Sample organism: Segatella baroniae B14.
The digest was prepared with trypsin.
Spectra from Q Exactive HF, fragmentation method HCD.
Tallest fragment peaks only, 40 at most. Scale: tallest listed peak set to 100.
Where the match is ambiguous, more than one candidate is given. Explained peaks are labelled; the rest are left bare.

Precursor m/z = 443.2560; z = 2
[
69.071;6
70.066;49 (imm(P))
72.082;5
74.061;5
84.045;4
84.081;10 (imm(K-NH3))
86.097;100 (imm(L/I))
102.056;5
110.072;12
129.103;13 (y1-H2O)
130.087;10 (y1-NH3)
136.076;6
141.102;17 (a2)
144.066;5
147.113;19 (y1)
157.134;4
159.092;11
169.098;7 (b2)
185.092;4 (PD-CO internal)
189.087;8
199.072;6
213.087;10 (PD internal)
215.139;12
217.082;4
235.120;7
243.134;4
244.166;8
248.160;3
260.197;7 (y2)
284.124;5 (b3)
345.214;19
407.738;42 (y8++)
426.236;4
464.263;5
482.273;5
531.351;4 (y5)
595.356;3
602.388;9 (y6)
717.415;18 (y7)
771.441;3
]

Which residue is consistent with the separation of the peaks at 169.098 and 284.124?
Here the gap is 115.026, a match for aspartate (D) with its residue mass of 115.027.

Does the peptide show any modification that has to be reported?
No.

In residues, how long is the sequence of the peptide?
The peptide is 9 residues long.

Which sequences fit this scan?
- APDASALLK: confident

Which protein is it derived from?
Peptidyl-dipeptidase Dcp (dcp, D8DSV3), residues 673 to 681.

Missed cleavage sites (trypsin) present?
There are none.